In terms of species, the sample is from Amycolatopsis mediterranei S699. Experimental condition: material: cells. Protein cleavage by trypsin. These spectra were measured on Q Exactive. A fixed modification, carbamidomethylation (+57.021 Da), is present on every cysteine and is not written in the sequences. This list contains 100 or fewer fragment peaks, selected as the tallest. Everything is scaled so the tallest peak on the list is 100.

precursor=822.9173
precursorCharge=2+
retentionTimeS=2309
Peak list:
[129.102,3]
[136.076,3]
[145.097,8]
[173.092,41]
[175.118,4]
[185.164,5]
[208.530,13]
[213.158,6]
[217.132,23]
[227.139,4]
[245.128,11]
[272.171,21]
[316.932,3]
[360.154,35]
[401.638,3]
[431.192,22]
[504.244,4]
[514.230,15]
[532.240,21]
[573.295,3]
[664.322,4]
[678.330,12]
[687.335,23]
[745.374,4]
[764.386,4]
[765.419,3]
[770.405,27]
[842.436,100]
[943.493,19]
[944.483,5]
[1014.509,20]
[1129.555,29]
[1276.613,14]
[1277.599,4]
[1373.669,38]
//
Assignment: TAVPFDATPTAATEPR (prob. 0.99)
Mods: none
Molecular formula: C72H113N19O25
Monoisotopic mass: 1643.8155 Da
Matched intensity: 81%
Backbone bonds with an ion: 11 of 15
Residues whose order the peaks leave open: T1-A2, T10-A11, A12-E14
Peak assignments:
145.097 a2
173.092 b2
175.118 y1
217.132 PF-CO internal
245.128 PF internal
272.171 y2
360.154 PFD internal
431.192 PFDA internal
532.240 PFDAT internal
573.295 y5
678.330 y13-H2O++
687.335 y13++
745.374 y7
842.436 y8
943.493 y9
1014.509 y10
1129.555 y11
1276.613 y12
1373.669 b14